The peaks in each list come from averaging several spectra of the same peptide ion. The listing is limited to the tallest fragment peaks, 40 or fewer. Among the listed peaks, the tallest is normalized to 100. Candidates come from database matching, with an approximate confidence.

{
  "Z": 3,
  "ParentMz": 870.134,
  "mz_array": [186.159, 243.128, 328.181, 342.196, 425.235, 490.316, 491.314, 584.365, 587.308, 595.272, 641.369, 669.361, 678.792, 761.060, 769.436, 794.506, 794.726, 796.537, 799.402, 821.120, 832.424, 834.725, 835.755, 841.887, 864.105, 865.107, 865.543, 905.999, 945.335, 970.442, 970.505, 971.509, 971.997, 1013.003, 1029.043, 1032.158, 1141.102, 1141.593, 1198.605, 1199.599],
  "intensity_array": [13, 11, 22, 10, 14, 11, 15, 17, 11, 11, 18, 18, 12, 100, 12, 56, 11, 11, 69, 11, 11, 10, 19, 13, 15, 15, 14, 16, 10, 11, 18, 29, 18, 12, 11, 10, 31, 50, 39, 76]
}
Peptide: LVDPMLEC[Carbamidomethyl]LKEWDGKPLPINIK
P(correct): 90%
Modifications: carbamidomethylation on C8 | Molecular formula: C119H194N28O33S2 | Share of listed intensity explained: 70% | Protein: Phenylalanine/tyrosine ammonia-lyase (PAL1, Q8VXG7) | Protein positions: 682-703 | Organism: Zea mays
Peak annotations: {"243.128": "internal LE", "328.181": "b3", "425.235": "b4", "490.316": "y9 2+", "584.365": "y5", "641.369": "a6", "669.361": "b6", "761.060": "y19 3+", "769.436": "y13 2+", "794.506": "y7", "799.402": "y20 3+", "832.424": "y21 3+", "864.105": "prec-H2O 3+", "905.999": "y15 2+", "970.505": "y16 2+", "1013.003": "b17 2+", "1141.102": "y19 2+", "1141.593": "y19 2+ iso1", "1198.605": "y20 2+", "1199.599": "b10"}

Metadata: The sample under study is from Zea mays. The fragments were produced by CID.